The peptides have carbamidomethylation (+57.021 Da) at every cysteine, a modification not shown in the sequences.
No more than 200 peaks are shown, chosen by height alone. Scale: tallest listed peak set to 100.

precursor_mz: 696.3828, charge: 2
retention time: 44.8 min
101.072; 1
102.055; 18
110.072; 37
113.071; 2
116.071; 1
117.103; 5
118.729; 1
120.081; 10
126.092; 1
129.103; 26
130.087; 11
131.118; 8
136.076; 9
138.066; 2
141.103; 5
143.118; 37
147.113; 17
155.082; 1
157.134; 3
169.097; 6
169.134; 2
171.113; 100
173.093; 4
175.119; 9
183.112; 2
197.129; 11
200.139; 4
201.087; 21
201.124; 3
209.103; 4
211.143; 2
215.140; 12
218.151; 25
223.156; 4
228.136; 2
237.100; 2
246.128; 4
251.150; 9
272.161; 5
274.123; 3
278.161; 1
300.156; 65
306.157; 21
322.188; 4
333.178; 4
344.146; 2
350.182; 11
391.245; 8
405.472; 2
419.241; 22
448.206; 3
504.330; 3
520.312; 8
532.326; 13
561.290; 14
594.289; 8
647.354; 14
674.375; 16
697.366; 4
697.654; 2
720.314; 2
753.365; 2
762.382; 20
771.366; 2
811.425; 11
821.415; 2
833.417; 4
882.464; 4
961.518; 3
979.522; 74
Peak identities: y1 = 147.113, y2 = 218.151, y3 = 333.178, y4 = 448.206, y5 = 561.290, y6 = 674.375, y7 = 811.425, y8 = 882.464, y9 = 979.522, b2 = 171.113, b3 = 300.156, y1-H2O = 129.103, y1-NH3 = 130.087, y2-H2O = 200.139, y2-NH3 = 201.124, y9-H2O = 961.518, a2 = 143.118, a3 = 272.161, internal PA-CO = 141.103, internal PA = 169.097, internal AE-CO = 173.093, internal AE = 201.087, internal AH = 209.103, internal IP = 211.143, internal HL-CO = 223.156, internal HL = 251.150, internal PAH = 306.157, internal AHL = 322.188, internal LDD = 344.146, internal IPAH = 419.241, internal PAHLL = 532.326, internal PAHLLD = 647.354, imm(E) = 102.055, imm(H) = 110.072
Assignment: VAEIPAHLLDDAK - firm
PTMs: none
Molecular formula: C62H102N16O20
Theoretical neutral mass: 1390.7456 Da
Precursor mass error: +3.9 ppm
Matched intensity: 78%
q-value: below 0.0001
Protein match: Elongation factor G (fusA, A0AA87NRK8)
Measured neutral mass: 1390.751 Da
Stretches of unproven order: V1-A2

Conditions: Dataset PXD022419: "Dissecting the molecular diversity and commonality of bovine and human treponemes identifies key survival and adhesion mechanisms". Sample details: material: cell pellet. Protease for the digest: trypsin. Recorded on Q Exactive.